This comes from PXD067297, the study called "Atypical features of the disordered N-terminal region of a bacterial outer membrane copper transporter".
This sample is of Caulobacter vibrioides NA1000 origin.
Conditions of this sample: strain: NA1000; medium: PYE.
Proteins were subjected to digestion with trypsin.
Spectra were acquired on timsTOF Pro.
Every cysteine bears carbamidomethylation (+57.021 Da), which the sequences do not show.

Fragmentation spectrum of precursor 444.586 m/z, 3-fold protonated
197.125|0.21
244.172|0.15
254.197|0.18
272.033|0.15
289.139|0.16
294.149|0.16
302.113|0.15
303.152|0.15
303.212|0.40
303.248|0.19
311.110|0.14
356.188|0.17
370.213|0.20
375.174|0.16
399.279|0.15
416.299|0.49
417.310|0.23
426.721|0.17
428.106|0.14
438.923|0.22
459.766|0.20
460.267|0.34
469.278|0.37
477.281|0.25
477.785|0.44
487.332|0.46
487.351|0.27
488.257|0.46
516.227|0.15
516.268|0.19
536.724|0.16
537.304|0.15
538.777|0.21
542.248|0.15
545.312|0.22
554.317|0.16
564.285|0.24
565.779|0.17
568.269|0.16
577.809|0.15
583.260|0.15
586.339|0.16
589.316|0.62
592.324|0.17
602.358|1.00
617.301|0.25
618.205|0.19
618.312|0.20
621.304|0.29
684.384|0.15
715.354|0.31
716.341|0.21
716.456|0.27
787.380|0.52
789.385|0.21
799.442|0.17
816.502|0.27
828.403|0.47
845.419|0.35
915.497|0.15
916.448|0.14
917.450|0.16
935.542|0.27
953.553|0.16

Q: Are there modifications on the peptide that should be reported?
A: Yes. On the peptide: cyclisation to pyroglutamate on the N-terminus.

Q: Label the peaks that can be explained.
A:
- y2, 303.212
- y3, 416.299
- y4, 487.332
- y4^2, 244.172
- y5, 602.358
- y7, 816.502
- y8, 953.553
- y8^2, 477.281
- y10^2, 554.317
- b6, 617.301
- b8, 845.419
- b9, 916.448
- y3-NH3, 399.279
- y8-H2O, 935.542
- y10-H2O^2, 545.312
- b8-NH3, 828.403
- a2, 197.125
- b9 M+1, 917.450

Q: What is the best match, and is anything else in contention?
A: [-17.0265]-QLGPHTLDALKR [0.99]

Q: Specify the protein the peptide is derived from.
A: Aldo-keto reductase family protein (CCNA_02590, A0A0H3C9H2), residues 83 to 94.

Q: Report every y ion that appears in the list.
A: y2, y3, y4, y5, y7, y8 and y10.

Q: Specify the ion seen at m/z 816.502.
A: m/z 816.502: y7, the last 7 residues (TLDALKR), charge 1+.

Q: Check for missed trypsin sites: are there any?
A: Cleavage was missed after K11, for a total of 1.